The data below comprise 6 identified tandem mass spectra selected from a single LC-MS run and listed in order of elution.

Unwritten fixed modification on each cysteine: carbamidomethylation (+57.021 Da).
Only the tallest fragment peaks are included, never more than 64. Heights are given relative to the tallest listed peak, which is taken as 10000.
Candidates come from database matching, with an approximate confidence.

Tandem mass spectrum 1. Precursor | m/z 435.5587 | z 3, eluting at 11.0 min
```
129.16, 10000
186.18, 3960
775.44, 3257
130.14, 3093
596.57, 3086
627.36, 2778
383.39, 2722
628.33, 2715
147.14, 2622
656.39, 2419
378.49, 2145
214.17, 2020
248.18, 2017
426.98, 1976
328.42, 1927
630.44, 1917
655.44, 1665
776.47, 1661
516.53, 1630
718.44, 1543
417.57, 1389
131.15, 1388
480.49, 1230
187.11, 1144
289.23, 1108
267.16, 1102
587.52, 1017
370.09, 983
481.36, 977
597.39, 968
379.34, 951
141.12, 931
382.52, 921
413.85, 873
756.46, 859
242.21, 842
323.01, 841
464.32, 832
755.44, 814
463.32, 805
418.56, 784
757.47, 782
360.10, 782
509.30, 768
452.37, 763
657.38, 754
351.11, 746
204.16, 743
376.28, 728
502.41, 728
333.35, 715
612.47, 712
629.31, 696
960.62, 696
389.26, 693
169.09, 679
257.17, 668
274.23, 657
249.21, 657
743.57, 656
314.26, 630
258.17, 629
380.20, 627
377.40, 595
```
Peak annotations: 147.14 (y1 +K), 248.18 (y2 +T), 376.28 (y4 +GA), 463.32 (y5 +S), 718.44 (y8 +PGT), 775.44 (y9 +G), 452.37 (y10^2 +K), 960.62 (y11 +G), 516.53 (y12^2 +A), 596.57 (y13^2 +C), 274.23 (b2 +IC), 129.16 (y1-H2O), 587.52 (b6 or y13-H2O^2), 776.47 (y9+i)
ID: ICAGKGPGTSGATK, 0.99
Molecular formula: C53H93N17O19S
Share of listed intensity explained: 33%
Organism: Exaiptasia diaphana
Neutral mass: 1303.654 Da

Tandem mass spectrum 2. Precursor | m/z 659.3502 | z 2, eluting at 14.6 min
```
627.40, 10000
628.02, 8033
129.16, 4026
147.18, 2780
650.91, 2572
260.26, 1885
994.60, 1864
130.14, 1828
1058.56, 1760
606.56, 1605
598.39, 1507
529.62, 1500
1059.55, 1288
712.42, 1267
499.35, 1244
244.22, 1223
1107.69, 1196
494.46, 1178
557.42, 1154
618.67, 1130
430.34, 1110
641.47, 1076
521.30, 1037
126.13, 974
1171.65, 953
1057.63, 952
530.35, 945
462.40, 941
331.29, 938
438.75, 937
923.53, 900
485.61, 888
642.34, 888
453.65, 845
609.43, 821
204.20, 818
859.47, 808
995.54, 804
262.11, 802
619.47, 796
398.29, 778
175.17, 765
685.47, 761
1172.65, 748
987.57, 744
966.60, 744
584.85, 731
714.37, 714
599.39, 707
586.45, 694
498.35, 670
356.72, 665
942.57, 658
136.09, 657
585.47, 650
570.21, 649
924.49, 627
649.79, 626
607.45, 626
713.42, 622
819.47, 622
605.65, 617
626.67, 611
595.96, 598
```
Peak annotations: 147.18 (y1 +K), 260.26 (y2 +L), 331.29 (y3 +A), 819.47 (y7), 499.35 (b4), 598.39 (b5 +V), 712.42 (b6 +N), 356.72 (b6^2), 859.47 (b7 +M(ox)), 430.34 (b7^2), 987.57 (b8 +Q), 494.46 (b8^2), 1058.56 (b9 +A), 1171.65 (b10 +L), 586.45 (b10^2), 129.16 (y1-H2O), 599.39 (b5+i), 713.42 (b6+i), 1059.55 (b9+i), 1172.65 (b10+i)
ID: LRNDVNM(ox)QALK, 0.99
Molecular formula: C54H96N18O18S
Share of listed intensity explained: 31%
Organism: Exaiptasia diaphana
Neutral mass: 1316.686 Da

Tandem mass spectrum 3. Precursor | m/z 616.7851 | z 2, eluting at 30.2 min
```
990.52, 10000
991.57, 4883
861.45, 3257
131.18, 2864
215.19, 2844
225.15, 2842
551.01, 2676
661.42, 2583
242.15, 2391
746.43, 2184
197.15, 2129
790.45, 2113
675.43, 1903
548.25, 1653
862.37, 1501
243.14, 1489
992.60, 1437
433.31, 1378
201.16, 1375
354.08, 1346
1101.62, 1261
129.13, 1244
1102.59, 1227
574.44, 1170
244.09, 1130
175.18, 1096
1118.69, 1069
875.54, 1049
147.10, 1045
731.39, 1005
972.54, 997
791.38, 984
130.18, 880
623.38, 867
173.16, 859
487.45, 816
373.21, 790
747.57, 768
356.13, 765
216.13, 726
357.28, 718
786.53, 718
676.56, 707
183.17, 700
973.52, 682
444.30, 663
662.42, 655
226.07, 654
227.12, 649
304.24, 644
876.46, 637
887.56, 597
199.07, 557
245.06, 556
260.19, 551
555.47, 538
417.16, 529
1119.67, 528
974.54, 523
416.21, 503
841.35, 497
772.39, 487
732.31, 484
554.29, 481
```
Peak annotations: 175.18 (y1 +R), 304.24 (y2 +E), 433.31 (y3 +E), 548.25 (y4 +D), 661.42 (y5 +L), 790.45 (y6 +E), 861.45 (y7 +A), 990.52 (y8 +E), 416.21 (y3-NH3), 772.39 (y6-H2O), 972.54 (y8-H2O), 225.15 (b2-H2O), 554.29 (b5-H2O), 215.19 (a2), 662.42 (y5+i), 791.38 (y6+i), 862.37 (y7+i), 991.57 (y8+i)
ID: ELEAELDEER, 0.99
Molecular formula: C50H81N13O23
Share of listed intensity explained: 45%
Organism: Exaiptasia diaphana
Neutral mass: 1231.556 Da

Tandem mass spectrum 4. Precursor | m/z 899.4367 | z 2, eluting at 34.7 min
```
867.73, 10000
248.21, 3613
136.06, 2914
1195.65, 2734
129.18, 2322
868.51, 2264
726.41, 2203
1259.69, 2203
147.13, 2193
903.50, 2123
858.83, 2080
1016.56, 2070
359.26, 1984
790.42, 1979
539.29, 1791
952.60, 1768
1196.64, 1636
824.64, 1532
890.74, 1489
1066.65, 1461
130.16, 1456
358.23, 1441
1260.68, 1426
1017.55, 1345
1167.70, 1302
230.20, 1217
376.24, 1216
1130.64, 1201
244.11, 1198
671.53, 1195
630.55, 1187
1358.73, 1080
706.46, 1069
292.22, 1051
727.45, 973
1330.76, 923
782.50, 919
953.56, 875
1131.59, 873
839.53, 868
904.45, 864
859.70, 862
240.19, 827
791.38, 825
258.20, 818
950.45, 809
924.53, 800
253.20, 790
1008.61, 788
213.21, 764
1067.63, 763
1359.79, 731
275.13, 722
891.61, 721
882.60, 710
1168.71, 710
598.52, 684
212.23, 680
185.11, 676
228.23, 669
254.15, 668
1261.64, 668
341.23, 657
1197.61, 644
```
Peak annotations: 147.13 (y1 +K), 248.21 (y2 +T), 376.24 (y3 +Q), 539.29 (y4 +Y), 782.50 (y6 +NE), 1008.61 (y8 +LL), 790.42 (b6), 903.50 (b7 +L), 1016.56 (b8 +L), 1130.64 (b9 +N), 1259.69 (b10 +E), 630.55 (b10^2), 129.18 (y1-H2O), 230.20 (y2-H2O), 358.23 (y3-H2O), 359.26 (y3-NH3), 253.20 (b2-NH3), 890.74 (prec-H2O^2), 136.06 (imm. Y), 791.38 (b6+i), 904.45 (b7+i), 1017.55 (b8+i), 1131.59 (b9+i), 1260.68 (b10+i)
ID: LREM(ox)EDLLNEYQTK, 0.99
Molecular formula: C76H124N20O28S
Share of listed intensity explained: 43%
Organism: Exaiptasia diaphana
Neutral mass: 1796.859 Da

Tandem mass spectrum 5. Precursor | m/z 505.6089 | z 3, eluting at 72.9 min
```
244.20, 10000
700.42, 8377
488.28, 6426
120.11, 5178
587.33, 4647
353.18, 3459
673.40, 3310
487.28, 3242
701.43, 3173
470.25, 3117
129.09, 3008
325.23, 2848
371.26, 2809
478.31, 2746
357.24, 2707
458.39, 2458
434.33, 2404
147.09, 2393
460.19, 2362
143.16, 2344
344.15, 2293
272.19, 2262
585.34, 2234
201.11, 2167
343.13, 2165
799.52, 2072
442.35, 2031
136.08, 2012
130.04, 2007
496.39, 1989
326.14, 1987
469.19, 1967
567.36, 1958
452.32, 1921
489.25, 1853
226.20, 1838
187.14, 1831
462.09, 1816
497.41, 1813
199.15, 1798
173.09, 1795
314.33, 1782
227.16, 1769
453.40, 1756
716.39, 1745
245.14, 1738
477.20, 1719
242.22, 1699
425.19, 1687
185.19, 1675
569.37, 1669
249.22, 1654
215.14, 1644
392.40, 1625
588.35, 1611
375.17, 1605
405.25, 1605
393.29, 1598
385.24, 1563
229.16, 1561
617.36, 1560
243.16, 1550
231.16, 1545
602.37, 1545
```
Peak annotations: 147.09 (y1 +K), 244.20 (y2 +P), 357.24 (y3 +L), 458.39 (y4 +T), 587.33 (y5 +E), 700.42 (y6 +L), 799.52 (y7 +V), 201.11 (b2 +EA), 272.19 (b3 +A), 371.26 (b4 +V), 470.25 (b5 +V), 585.34 (b6 +D), 716.39 (b7 +M), 129.09 (y1-H2O), 226.20 (y2-H2O), 569.37 (y5-H2O), 353.18 (b4-H2O), 452.32 (b5-H2O), 173.09 (a2), 588.35 (y5+i), 701.43 (y6+i)
ID: EAAVVDMVLETLPK, 0.99
Molecular formula: C67H115N15O22S
Share of listed intensity explained: 42%
Organism: Exaiptasia diaphana
Neutral mass: 1513.805 Da

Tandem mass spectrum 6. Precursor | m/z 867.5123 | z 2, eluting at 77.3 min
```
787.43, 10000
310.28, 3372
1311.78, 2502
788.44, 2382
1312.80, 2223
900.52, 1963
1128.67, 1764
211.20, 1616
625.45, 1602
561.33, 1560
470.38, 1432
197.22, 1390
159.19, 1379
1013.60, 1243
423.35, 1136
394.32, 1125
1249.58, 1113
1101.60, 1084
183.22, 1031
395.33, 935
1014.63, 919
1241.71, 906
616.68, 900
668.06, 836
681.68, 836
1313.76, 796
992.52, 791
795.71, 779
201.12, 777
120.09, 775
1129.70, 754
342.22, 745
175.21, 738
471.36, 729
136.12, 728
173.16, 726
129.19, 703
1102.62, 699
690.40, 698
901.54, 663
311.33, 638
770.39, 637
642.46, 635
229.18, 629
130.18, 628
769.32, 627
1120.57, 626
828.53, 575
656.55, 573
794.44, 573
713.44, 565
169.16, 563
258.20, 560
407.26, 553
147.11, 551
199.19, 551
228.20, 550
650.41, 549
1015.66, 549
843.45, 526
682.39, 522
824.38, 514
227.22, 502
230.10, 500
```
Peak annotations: 147.11 (y1 +K), 470.38 (y4 +PLL), 642.46 (y6 +AT), 828.53 (y8 +AD), 1014.63 (y9 +W), 1101.60 (y10 +S), 1311.78 (y12 +PI), 656.55 (y12^2), 211.20 (b2 +IP), 310.28 (b3 +V), 423.35 (b4 +L), 129.19 (y1-H2O), 625.45 (y6-NH3), 183.22 (a2), 159.19 (imm. W), 1015.66 (y9+i), 1102.62 (y10+i), 1312.80 (y12+i)
ID: IPVLPISWADATPLLK, 0.99
Molecular formula: C84H136N18O21
Share of listed intensity explained: 32%
Organism: Exaiptasia diaphana
Neutral mass: 1733.010 Da

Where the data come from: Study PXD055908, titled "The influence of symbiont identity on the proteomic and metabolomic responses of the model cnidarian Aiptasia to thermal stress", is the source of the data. Source organism: Exaiptasia diaphana. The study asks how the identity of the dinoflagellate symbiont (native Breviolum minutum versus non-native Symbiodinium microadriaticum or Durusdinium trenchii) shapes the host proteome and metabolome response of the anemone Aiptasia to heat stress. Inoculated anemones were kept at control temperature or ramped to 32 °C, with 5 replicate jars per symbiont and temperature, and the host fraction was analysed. Experimental condition: material: host tissue fraction (symbionts removed). Proteolysis was carried out with trypsin. Fragmentation: HCD; instrument: Orbitrap Fusion Lumos. Expect fragment mass errors of up to 0.5 m/z.